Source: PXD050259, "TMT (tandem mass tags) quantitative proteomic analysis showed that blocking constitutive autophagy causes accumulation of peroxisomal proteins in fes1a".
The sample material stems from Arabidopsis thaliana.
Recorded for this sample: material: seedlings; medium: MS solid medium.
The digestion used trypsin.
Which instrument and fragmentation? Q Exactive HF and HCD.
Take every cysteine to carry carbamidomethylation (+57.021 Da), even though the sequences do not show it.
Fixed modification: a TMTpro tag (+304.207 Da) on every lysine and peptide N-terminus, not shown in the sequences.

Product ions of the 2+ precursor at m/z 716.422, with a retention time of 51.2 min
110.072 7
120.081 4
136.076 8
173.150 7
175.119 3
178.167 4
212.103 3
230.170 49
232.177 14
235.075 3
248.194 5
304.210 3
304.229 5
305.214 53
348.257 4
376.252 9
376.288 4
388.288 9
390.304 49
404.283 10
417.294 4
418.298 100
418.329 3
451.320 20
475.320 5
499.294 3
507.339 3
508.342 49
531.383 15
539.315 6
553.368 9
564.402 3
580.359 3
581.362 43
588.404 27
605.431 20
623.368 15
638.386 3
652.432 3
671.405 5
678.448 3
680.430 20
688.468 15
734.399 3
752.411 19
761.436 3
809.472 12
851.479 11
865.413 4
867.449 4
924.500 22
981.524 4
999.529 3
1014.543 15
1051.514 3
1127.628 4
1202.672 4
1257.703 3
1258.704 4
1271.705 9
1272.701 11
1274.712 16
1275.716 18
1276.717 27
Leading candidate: LYVEDGK
Reliability: 99%
Mods: only the fixed ones
Chemical formula: C53[13C]14H108N10[15N]4O19
Measured neutral mass: 1430.829 Da
Order taken from the database: none
Matched peaks:
110.072 7 ?
120.081 4 ?
136.076 8 immonium Y
173.150 7 ?
175.119 3 ?
178.167 4 ?
212.103 3 ?
230.170 49 ?
232.177 14 ?
235.075 3 ?
248.194 5 ?
304.210 3 ?
304.229 5 ?
305.214 53 tag ion
348.257 4 ?
376.252 9 ?
376.288 4 ?
388.288 9 ?
390.304 49 a1+
404.283 10 ?
417.294 4 ?
418.298 100 b1+
418.329 3 ?
451.320 20 y1+
475.320 5 ?
499.294 3 ?
507.339 3 ?
508.342 49 y2+
531.383 15 ?
539.315 6 ?
553.368 9 a2+
564.402 3 ?
580.359 3 ?
581.362 43 b2+
588.404 27 ?
605.431 20 ?
623.368 15 y3+
638.386 3 ?
652.432 3 a3+
671.405 5 ?
678.448 3 ?
680.430 20 b3+
688.468 15 ?
734.399 3 y4-H2O+
752.411 19 y4+
761.436 3 ?
809.472 12 b4+
851.479 11 y5+
865.413 4 ?
867.449 4 ?
924.500 22 b5+
981.524 4 b6+
999.529 3 ?
1014.543 15 y6+
1051.514 3 ?
1127.628 4 ?
1202.672 4 ?
1257.703 3 ?
1258.704 4 ?
1271.705 9 ?
1272.701 11 ?
1274.712 16 ?
1275.716 18 ?
1276.717 27 ?